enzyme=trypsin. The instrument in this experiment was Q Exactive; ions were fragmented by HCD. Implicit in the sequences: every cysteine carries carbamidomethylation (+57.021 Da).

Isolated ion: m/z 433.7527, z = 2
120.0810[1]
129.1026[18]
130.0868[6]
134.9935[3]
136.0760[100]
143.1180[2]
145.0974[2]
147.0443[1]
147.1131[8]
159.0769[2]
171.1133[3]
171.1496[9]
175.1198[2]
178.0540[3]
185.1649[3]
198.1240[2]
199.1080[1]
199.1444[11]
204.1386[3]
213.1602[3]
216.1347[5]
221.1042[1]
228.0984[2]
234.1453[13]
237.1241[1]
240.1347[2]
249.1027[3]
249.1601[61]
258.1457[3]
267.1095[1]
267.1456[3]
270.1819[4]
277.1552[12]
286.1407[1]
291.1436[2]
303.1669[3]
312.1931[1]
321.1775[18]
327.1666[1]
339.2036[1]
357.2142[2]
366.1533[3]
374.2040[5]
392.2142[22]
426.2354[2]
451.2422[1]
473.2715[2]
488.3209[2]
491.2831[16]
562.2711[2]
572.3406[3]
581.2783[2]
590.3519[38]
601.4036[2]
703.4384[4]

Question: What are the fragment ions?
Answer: {"147.1131": "y1", "234.1453": "y2", "321.1775": "y3", "392.2142": "y4", "491.2831": "y5", "590.3519": "y6", "703.4384": "y7", "277.1552": "b2", "129.1026": "y1-H2O", "130.0868": "y1-NH3", "216.1347": "y2-H2O", "303.1669": "y3-H2O", "374.2040": "y4-H2O", "473.2715": "y5-H2O", "572.3406": "y6-H2O", "249.1601": "a2", "143.1180": "internal-VA-CO", "159.0769": "internal-AS", "171.1133": "internal-VA", "171.1496": "internal-VV-CO", "185.1649": "internal-IV-CO", "199.1444": "internal-VV", "213.1602": "internal-IV", "240.1347": "internal-VAS-H2O", "258.1457": "internal-VAS", "270.1819": "internal-VVA", "357.2142": "internal-VVAS", "136.0760": "immonium Y"}

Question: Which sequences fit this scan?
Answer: YIVVASSK (confidence 99%)

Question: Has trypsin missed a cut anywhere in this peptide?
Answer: Zero missed sites.